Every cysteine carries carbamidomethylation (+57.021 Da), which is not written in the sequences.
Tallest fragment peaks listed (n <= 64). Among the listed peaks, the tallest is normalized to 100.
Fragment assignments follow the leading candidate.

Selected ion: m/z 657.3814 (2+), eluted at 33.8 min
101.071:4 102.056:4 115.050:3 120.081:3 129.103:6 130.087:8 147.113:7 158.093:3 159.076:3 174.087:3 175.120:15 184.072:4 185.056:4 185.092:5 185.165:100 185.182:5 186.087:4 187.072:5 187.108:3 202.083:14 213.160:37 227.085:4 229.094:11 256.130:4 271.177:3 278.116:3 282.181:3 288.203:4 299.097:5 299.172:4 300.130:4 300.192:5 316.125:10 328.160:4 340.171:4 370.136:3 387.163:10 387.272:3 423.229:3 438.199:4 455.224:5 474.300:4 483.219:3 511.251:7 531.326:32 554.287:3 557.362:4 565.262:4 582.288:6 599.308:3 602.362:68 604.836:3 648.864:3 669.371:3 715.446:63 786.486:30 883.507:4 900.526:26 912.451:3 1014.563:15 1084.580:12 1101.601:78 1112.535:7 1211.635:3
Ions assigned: 175.120 (y(1) +R); 288.203 (y(2) +L); 387.272 (y(3) +V); 474.300 (y(4) +S); 531.326 (y(5) +G); 602.362 (y(6) +A); 715.446 (y(7) +L); 786.486 (y(8) +A); 900.526 (y(9) +N); 1014.563 (y(10) +N); 1101.601 (y(11) +S); 213.160 (b(2) +LV); 300.192 (b(3) +S); 599.308 (b(6) +NNA); 158.093 (y(1)-NH3); 271.177 (y(2)-NH3); 883.507 (y(9)-NH3); 1084.580 (y(11)-NH3); 282.181 (b(3)-H2O); 511.251 (b(5)-NH3); 582.288 (b(6)-NH3); 185.165 (a(2)); 648.864 (parent-NH3(2+)); 174.087 (int. SN-CO); 184.072 (int. SN-H2O); 186.087 (int. NA); 187.108 (int. VS); 202.083 (int. SN); 229.094 (int. NN); 299.172 (int. NAL); 300.130 (int. NNA); 316.125 (int. SNN); 387.163 (int. SNNA)
Suggested sequence: LVSNNALAGSVLR
P(correct): 99%
Competing matches: none close
Modifications: none
Molecular formula: C56H100N18O18
Precursor error: +1.5 ppm
Cleavages seen: 11 of 12
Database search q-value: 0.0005
Neutral mass: 1312.748 Da

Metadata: The protease used was trypsin. How were the spectra acquired? On Q Exactive HF, using HCD.